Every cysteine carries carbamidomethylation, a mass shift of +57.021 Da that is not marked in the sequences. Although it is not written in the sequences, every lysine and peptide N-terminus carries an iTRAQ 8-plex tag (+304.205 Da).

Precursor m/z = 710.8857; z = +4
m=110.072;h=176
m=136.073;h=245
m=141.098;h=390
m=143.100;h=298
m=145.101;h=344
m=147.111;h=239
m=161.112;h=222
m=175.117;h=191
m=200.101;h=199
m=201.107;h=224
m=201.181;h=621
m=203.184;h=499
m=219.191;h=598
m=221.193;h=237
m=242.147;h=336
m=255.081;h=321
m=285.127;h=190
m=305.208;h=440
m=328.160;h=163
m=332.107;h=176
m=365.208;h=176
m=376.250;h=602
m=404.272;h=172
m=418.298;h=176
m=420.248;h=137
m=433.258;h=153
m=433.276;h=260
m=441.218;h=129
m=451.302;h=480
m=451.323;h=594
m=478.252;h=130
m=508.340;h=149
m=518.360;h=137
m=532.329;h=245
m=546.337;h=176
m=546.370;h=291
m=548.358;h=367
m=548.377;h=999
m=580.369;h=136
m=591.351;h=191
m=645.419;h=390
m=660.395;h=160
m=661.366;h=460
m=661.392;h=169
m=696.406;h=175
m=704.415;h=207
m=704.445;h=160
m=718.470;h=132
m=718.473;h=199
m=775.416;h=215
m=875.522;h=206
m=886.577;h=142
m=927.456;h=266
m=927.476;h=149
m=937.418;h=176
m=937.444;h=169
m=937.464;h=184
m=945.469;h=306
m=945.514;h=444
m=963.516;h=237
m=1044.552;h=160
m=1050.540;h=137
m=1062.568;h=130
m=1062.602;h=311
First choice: AGLDNTSVLQATDDFIAQQPK (confidence 0.90)
Modifications: only the fixed ones; Theoretical neutral mass: 2839.5177 Da; Precursor error: -1.4 ppm; Share of listed intensity explained: 24%; Backbone bonds with an ion: 9 of 20; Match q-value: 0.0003; Measured neutral mass: 2839.514 Da
Ion assignments:
m=110.072;h=176 (unknown)
m=136.073;h=245 (unknown)
m=141.098;h=390 (unknown)
m=143.100;h=298 (unknown)
m=145.101;h=344 (unknown)
m=147.111;h=239 (unknown)
m=161.112;h=222 (unknown)
m=175.117;h=191 (unknown)
m=200.101;h=199 (unknown)
m=201.107;h=224 (unknown)
m=201.181;h=621 (unknown)
m=203.184;h=499 (unknown)
m=219.191;h=598 (unknown)
m=221.193;h=237 (unknown)
m=242.147;h=336 (unknown)
m=255.081;h=321 (unknown)
m=285.127;h=190 (unknown)
m=305.208;h=440 (unknown)
m=328.160;h=163 (unknown)
m=332.107;h=176 (unknown)
m=365.208;h=176 (unknown)
m=376.250;h=602 (b1)
m=404.272;h=172 (unknown)
m=418.298;h=176 (unknown)
m=420.248;h=137 (unknown)
m=433.258;h=153 (unknown)
m=433.276;h=260 (b2)
m=441.218;h=129 (unknown)
m=451.302;h=480 (unknown)
m=451.323;h=594 (y1)
m=478.252;h=130 (unknown)
m=508.340;h=149 (unknown)
m=518.360;h=137 (a3)
m=532.329;h=245 (unknown)
m=546.337;h=176 (unknown)
m=546.370;h=291 (b3)
m=548.358;h=367 (unknown)
m=548.377;h=999 (y2)
m=580.369;h=136 (unknown)
m=591.351;h=191 (unknown)
m=645.419;h=390 (unknown)
m=660.395;h=160 (unknown)
m=661.366;h=460 (unknown)
m=661.392;h=169 (b4)
m=696.406;h=175 (unknown)
m=704.415;h=207 (unknown)
m=704.445;h=160 (unknown)
m=718.470;h=132 (unknown)
m=718.473;h=199 (unknown)
m=775.416;h=215 (unknown)
m=875.522;h=206 (y5)
m=886.577;h=142 (unknown)
m=927.456;h=266 (unknown)
m=927.476;h=149 (unknown)
m=937.418;h=176 (unknown)
m=937.444;h=169 (unknown)
m=937.464;h=184 (unknown)
m=945.469;h=306 (unknown)
m=945.514;h=444 (b7-H2O)
m=963.516;h=237 (b7)
m=1044.552;h=160 (unknown)
m=1050.540;h=137 (unknown)
m=1062.568;h=130 (b8)
m=1062.602;h=311 (unknown)

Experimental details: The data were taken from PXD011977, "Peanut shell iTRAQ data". Species sampled: Arachis hypogaea. The sample: run type: fraction series; material: shell; extract: high-pH reversed-phase peptide fraction; itraq channels: mixed treatment conditions. The protein sample was treated with trypsin for digestion. Which instrument? TripleTOF 5600.